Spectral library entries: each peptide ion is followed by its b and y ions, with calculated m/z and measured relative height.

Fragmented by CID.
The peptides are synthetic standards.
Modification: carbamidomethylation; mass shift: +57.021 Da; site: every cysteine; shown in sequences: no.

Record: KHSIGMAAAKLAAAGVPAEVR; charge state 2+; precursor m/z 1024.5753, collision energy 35
960.528, int 100.0 y20++
571.320, int 50.0 y5
891.998, int 48.0 y19++
940.521, int 46.0 y10
1053.605, int 46.0 y11
869.484, int 37.0 y9
1181.700, int 35.0 y12
1477.831, int 35.0 b16
727.410, int 34.0 y7
798.447, int 30.0 y8
1323.774, int 30.0 y14
1252.737, int 27.0 y13
867.451, int 22.0 b9
1179.667, int 21.0 b12
1321.741, int 21.0 b14
995.545, int 20.0 b10
1394.811, int 19.0 y15
1582.873, int 18.0 y17
1250.704, int 16.0 b13
796.413, int 14.0 b8
1108.630, int 14.0 b11
725.376, int 9.0 b7
1782.990, int 8.0 y19
1774.963, int 7.0 b19
654.339, int 6.0 b6
670.388, int 6.0 y6
1695.957, int 6.0 y18
848.482, int 5.0 y18++
937.519, int 5.0 b20++
1378.762, int 5.0 b15
1525.852, int 5.0 y16
739.419, int 4.0 b16++
1874.032, int 3.0 b20
403.230, int 2.0 y3
466.277, int 2.0 b4
791.940, int 2.0 y17++
887.985, int 2.0 b19++
353.193, int 1.0 b3
523.299, int 1.0 b5
527.306, int 1.0 y11++
1645.921, int 1.0 b18

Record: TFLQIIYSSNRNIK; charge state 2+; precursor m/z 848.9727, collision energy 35
981.511, int 100.0 y8
1094.595, int 84.5 y9
818.448, int 79.3 y7
1207.679, int 41.4 y10
724.915, int 36.2 y12++
603.350, int 27.6 b5
731.416, int 25.9 y6
775.920, int 20.7 b13++
668.373, int 19.0 y11++
716.434, int 19.0 b6
1550.833, int 19.0 b13
966.529, int 17.2 b8
490.266, int 15.5 b4
362.207, int 13.8 b3
644.384, int 12.1 y5
719.378, int 12.1 b12++
491.259, int 10.3 y8++
604.343, int 10.3 y10++
1335.738, int 10.3 y11
530.341, int 8.6 y4
798.449, int 8.6 y13++
1323.706, int 8.6 b11
879.497, int 6.9 b7
1167.604, int 6.9 b10
249.123, int 5.2 b2
662.356, int 5.2 b11++
1437.749, int 5.2 b12
374.240, int 3.4 y3
547.801, int 3.4 y9++
1053.562, int 3.4 b9
260.197, int 1.7 y2
1448.822, int 1.7 y12

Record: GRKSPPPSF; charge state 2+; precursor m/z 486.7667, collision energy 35
404.227, int 100.0 b8++
544.277, int 57.5 y5
447.224, int 53.2 y4
429.257, int 46.8 b4
623.362, int 44.7 b6
360.711, int 38.3 b7++
342.225, int 27.7 b3
312.185, int 25.5 b6++
350.171, int 21.3 y3
526.310, int 10.6 b5
166.086, int 8.5 y1
631.309, int 8.5 y6
807.447, int 8.5 b8
214.130, int 6.4 b2
263.658, int 6.4 b5++
380.205, int 4.3 y7++
720.415, int 4.3 b7
759.404, int 4.3 y7
253.118, int 2.1 y2
458.256, int 2.1 y8++

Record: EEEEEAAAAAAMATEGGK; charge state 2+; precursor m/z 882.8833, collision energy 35
835.398, int 100.0 y9
906.435, int 95.0 y10
764.361, int 92.0 y8
977.472, int 81.0 y11
930.369, int 65.0 b9
693.324, int 61.0 y7
1001.406, int 60.0 b10
859.332, int 51.0 b8
1048.509, int 50.0 y12
1072.443, int 45.0 b11
562.283, int 39.0 y6
788.294, int 38.0 b7
491.246, int 24.0 y5
1119.546, int 24.0 y13
1203.483, int 23.0 b12
717.257, int 20.0 b6
1274.521, int 19.0 b13
818.362, int 14.0 y17++
1248.589, int 10.0 y14
1375.568, int 10.0 b14
1504.611, int 10.0 b15
390.198, int 8.0 y4
646.220, int 8.0 b5
689.319, int 7.0 y15++
1377.631, int 7.0 y15
753.841, int 6.0 y16++
261.156, int 5.0 y3
388.135, int 5.0 b3
1618.654, int 5.0 b17
517.178, int 4.0 b4
1506.674, int 4.0 y16
453.721, int 3.0 y10++
489.240, int 3.0 y11++
624.798, int 3.0 y14++
1561.632, int 2.0 b16
259.092, int 1.0 b2

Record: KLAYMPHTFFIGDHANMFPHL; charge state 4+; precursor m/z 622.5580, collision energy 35
749.349, int 100.0 y19+++
787.043, int 41.2 y20+++
823.893, int 32.3 y14++
940.949, int 30.9 y16++
595.284, int 22.1 y15+++
773.369, int 22.1 y13++
553.610, int 19.1 b14+++
758.365, int 17.7 y6
627.635, int 16.2 y16+++
699.835, int 16.2 y12++
366.214, int 13.2 y3
421.223, int 13.2 b7++
577.289, int 13.2 b15+++
761.382, int 13.2 b13++
829.403, int 13.2 y7
483.734, int 11.8 y8++
658.983, int 11.8 b17+++
725.669, int 11.8 y18+++
942.487, int 8.8 b8
607.327, int 7.4 b5
644.323, int 7.4 y5
671.315, int 7.4 y17+++
708.006, int 7.4 b18+++
786.043, int 7.4 b20+++
987.971, int 7.4 b17++
1061.505, int 7.4 b18++
269.161, int 5.9 y2
471.747, int 5.9 b8++
513.282, int 5.9 y4
545.281, int 5.9 b9++
569.759, int 4.4 y10++
704.380, int 4.4 b6
1006.469, int 4.4 y17++
412.879, int 2.9 b10+++
549.598, int 2.9 y14+++
626.301, int 2.9 y11++
675.357, int 2.9 b11++
740.357, int 2.9 b19+++
841.439, int 2.9 b7
892.422, int 2.9 y15++
922.451, int 2.9 b16++
1088.001, int 2.9 y18++
242.186, int 1.5 b2
1089.555, int 1.5 b9

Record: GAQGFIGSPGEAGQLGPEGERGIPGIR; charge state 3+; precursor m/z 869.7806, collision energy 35
1017.522, int 100.0 y21++
945.495, int 46.0 y19++
1074.064, int 46.0 y22++
989.011, int 22.0 y20++
1176.109, int 17.0 y24++
574.298, int 8.0 b6
1147.598, int 8.0 y23++
718.352, int 5.0 b8
461.214, int 4.0 b5
631.320, int 3.0 b7
768.484, int 3.0 y7
803.937, int 3.0 y16++
619.336, int 2.0 y12++
675.878, int 2.0 y13++
815.405, int 2.0 b9
897.526, int 2.0 y8
1083.591, int 2.0 y10
442.277, int 1.0 y4
590.825, int 1.0 y11++
954.548, int 1.0 y9

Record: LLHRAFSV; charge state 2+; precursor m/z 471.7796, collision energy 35
358.696, int 100.0 y6++
423.224, int 79.0 y4
716.384, int 39.0 y6
413.240, int 27.0 b7++
415.238, int 21.0 y7++
579.325, int 15.0 y5
738.441, int 15.0 b6
369.724, int 13.0 b6++
205.118, int 10.0 y2
364.234, int 10.0 b3
227.175, int 8.0 b2
591.373, int 7.0 b5
520.335, int 5.0 b4
352.187, int 3.0 y3
825.473, int 3.0 b7
296.190, int 2.0 b5++
829.468, int 2.0 y7

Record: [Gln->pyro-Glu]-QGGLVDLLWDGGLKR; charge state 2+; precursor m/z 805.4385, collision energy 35
530.341, int 100.0 y5
645.368, int 49.0 y6
553.262, int 47.0 b6
831.447, int 47.0 y7
666.346, int 39.0 b7
438.235, int 30.0 b5
779.430, int 24.0 b8
944.531, int 24.0 y8
1172.642, int 17.0 y10
529.311, int 16.0 y9++
1057.615, int 16.0 y9
339.166, int 14.0 b4
965.509, int 14.0 b9
586.825, int 7.0 y10++
416.298, int 5.0 y3
473.319, int 4.0 y4
636.359, int 4.0 y11++
303.214, int 2.0 y2
692.901, int 2.0 y12++
721.412, int 2.0 y13++
1080.536, int 2.0 b10
1271.711, int 2.0 y11

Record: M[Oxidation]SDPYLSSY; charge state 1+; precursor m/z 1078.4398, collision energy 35
723.302, int 100.0 b6
810.334, int 71.0 b7
729.345, int 60.0 y6
897.366, int 59.0 b8
610.218, int 20.0 b5
844.372, int 9.0 y7
350.102, int 3.0 b3
447.154, int 2.0 b4
469.229, int 2.0 y4

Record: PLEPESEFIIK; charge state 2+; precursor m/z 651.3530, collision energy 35
962.519, int 100.0 y8
1091.562, int 32.0 y9
340.187, int 25.0 b3
520.349, int 19.0 y4
211.144, int 11.0 b2
566.282, int 9.0 b5
736.424, int 6.0 y6
1042.509, int 6.0 b9
546.285, int 5.0 y9++
1155.593, int 5.0 b10
481.763, int 4.0 y8++
602.827, int 4.0 y10++
929.425, int 4.0 b8
1204.646, int 4.0 y10
260.197, int 3.0 y2
368.716, int 3.0 y6++
373.281, int 3.0 y3
782.357, int 3.0 b7
865.467, int 3.0 y7
433.237, int 2.0 y7++
437.239, int 2.0 b4
325.200, int 1.0 y5++

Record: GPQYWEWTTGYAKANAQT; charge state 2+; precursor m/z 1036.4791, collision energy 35
976.950, int 100.0 b17++
923.458, int 46.0 y9
1311.633, int 42.0 y12
1125.553, int 38.0 y11
1440.675, int 38.0 y13
632.336, int 33.0 y6
947.405, int 30.0 b7
703.373, int 25.0 y7
959.442, int 25.0 y16++
761.325, int 20.0 b6
866.437, int 20.0 y8
1369.585, int 20.0 b11
1824.834, int 20.0 b16
1024.506, int 15.0 y10
1007.968, int 14.0 y17++
1568.717, int 14.0 b13
1626.755, int 14.0 y14
1753.797, int 14.0 b15
1149.500, int 13.0 b9
912.921, int 12.0 b16++
1639.754, int 12.0 b14
877.402, int 10.0 b15++
895.413, int 9.0 y15++
1048.452, int 7.0 b8
1789.818, int 6.0 y15
446.203, int 5.0 b4
820.381, int 5.0 b14++
1206.521, int 5.0 b10
813.881, int 4.0 y14++
504.241, int 3.0 y5
512.757, int 3.0 y10++
720.841, int 3.0 y13++
433.204, int 2.0 y4
563.280, int 2.0 y11++
656.320, int 2.0 y12++
319.161, int 1.0 y3
462.233, int 1.0 y9++